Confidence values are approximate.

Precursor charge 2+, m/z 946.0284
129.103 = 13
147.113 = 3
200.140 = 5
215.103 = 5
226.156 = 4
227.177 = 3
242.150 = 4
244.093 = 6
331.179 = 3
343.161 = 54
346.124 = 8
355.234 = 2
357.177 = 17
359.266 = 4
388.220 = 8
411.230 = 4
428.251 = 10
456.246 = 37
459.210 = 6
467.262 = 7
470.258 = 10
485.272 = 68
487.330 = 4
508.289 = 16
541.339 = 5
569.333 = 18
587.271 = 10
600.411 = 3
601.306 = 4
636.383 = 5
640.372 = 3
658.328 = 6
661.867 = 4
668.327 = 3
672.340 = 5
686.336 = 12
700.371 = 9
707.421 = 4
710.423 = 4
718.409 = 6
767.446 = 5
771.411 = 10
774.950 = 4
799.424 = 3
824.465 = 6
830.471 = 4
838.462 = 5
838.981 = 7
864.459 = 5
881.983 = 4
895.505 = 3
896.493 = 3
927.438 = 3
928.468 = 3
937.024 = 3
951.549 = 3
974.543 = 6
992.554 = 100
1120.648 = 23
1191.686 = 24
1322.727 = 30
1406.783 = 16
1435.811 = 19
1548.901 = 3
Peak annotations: y1 (147.113), y4 (388.220), y5 (485.272), y7 (710.423), y8 (767.446), y9 (824.465), y10 (895.505), y11 (992.554), y12 (1120.648), y13 (1191.686), y14 (1322.727), y14++ (661.867), y15 (1435.811), y15++ (718.409), y16 (1548.901), y16++ (774.950), y17++ (838.981), y18++ (896.493), b2 (215.103), b3 (343.161), b4 (456.246), b5 (569.333), b6 (700.371), b7 (771.411), b14 (1406.783), y1-H2O (129.103), y5-H2O (467.262), y11-H2O (974.543), y17-NH3++ (830.471), b18-NH3++ (864.459), a4 (428.251), a5 (541.339), p-H2O++ (937.024), internal-AK (200.140), internal-KP (226.156), internal-II (227.177), internal-QI (242.150), internal-DQ (244.093), internal-MAK (331.179), internal-QII (355.234), internal-DQI (357.177), internal-PAGGPK (508.289)
Candidate: VDQIIMAKPAGGPKPPSGK
Assignment confidence: high, 99%
Chemical formula: C84H143N23O24S; Calculated monoisotopic mass: 1890.0397 Da; Mass error: +1.3 ppm; Intensity explained: 84%; Bond coverage: 15 of 18; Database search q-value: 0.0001; Protein match: T-complex protein 1 subunit theta (CCT8, P50990); Position in protein: 521-539

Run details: Source organism: Homo sapiens. The sample: strain: HEK293T; material: cells; treatment: bait: NME4. The protease here was trypsin. MS2 spectra: HCD, acquired on Q Exactive HF.